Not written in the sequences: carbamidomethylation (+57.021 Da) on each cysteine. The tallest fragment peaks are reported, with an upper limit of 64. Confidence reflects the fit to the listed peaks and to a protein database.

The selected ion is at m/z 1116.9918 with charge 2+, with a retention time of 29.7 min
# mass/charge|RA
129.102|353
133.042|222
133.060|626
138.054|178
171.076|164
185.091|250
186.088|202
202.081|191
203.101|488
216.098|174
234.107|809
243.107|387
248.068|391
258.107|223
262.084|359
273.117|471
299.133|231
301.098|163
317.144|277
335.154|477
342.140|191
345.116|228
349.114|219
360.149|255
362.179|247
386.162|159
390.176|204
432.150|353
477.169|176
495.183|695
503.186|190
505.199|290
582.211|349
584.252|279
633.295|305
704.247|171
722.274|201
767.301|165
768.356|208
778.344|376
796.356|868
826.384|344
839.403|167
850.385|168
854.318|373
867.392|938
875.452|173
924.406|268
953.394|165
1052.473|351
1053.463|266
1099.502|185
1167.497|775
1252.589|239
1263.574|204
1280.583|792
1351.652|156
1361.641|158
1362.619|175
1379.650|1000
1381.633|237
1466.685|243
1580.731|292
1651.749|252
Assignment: GANFDKYAGQDIVSNASCTTN, probability 0.99
Mods: only the fixed ones
Elemental formula: C92H141N27O36S
Calculated mass: 2231.9753 Da
Error: -2.8 ppm
Bond coverage: 18 of 20
Precursor neutral mass: 2231.969 Da
Termini: one end was not made by the enzyme
Order taken from the database: G1-N3
Peak annotations: b13 = 1379.650, b8 = 867.392, b7 = 796.356, y2 = 234.107, b12 = 1280.583, b11 = 1167.497, y4 = 495.183, y1 = 133.060, internal TT = 203.101, y3 = 335.154, internal SNA = 273.117, internal SC = 248.068, b3 = 243.107, b7-H2O = 778.344, y8 = 854.318, internal CT = 262.084, b10 = 1052.473, y5 = 582.211, b16++ = 826.384, b6 = 633.295, b15 = 1580.731, b5 = 505.199, b11++ = 584.252, y3-H2O = 317.144, b9 = 924.406, internal SNAS = 360.149, b16 = 1651.749, internal TT-H2O = 185.091, a4 = 362.179, b14 = 1466.685, a12 = 1252.589, immonium C(cam) = 133.042, internal SCT = 349.114, b4 = 390.176, internal AN = 186.088, internal SN = 202.081, y4-H2O = 477.169, b13-NH3 = 1362.619, y2-H2O = 216.098, a8 = 839.403, y7 = 767.301, y9 = 953.394, b13-H2O = 1361.641, a13 = 1351.652

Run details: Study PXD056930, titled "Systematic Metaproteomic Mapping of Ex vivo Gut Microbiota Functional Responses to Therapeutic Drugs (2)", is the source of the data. Peptides were produced with trypsin as the protease. Fragmentation was carried out by HCD, with Orbitrap Exploris 480 as the instrument.